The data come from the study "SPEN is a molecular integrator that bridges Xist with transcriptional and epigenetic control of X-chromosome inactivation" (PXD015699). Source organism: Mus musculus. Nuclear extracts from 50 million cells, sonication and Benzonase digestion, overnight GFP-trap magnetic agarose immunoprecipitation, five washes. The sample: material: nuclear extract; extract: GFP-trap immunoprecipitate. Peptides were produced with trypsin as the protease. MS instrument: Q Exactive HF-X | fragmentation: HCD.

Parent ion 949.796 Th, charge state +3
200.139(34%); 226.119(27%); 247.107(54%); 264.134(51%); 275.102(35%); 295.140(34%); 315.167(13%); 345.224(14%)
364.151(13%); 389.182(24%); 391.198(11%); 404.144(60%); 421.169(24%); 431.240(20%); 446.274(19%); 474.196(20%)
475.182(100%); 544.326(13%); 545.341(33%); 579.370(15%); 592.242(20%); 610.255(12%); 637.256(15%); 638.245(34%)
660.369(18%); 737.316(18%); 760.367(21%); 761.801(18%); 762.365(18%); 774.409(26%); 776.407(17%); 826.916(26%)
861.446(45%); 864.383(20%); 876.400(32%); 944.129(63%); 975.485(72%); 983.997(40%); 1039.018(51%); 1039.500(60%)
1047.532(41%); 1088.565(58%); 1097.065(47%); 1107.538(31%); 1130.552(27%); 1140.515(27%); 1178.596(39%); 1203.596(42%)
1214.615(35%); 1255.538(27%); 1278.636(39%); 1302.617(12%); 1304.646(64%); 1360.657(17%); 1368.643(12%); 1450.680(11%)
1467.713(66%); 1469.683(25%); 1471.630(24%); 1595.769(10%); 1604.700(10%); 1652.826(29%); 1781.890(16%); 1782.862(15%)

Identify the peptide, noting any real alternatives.
QYEAYVQALEGKYTDLNSNDVTGLR
Reliability: very strong, 99%

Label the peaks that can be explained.
345.224,y(3)
446.274,y(4)
545.341,y(5)
660.369,y(6)
774.409,y(7)
861.446,y(8)
975.485,y(9)
1088.565,y(10)
1203.596,y(11)
1304.646,y(12)
1467.713,y(13)
1652.826,y(15)
826.916,y(15)++
1781.890,y(16)
1047.532,y(19)++
1097.065,y(20)++
1178.596,y(21)++
1278.636,y(23)++
421.169,b(3)
1450.680,y(13)-NH3
1039.018,y(19)-NH3++
275.102,b(2)-NH3
404.144,b(3)-NH3
474.196,b(4)-H2O
475.182,b(4)-NH3
637.256,b(5)-H2O
638.245,b(5)-NH3
737.316,b(6)-NH3
864.383,b(7)-H2O
264.134,a(2)
944.129,parent-NH3+++
315.167,internal-EGK
364.151,internal-YEA
391.198,internal-YVQ

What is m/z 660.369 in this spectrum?
m/z 660.369, ion y(6), the last 6 residues (DVTGLR), charge 1+.

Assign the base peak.
mz=475.182; ion=b(4)-NH3; description=the first 4 residues (QYEA), charge 1+ after loss of ammonia

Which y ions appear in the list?
y3, y4, y5, y6, y7, y8, y9, y10, y11, y12, y13, y15, y16, y19, y20, y21 and y23.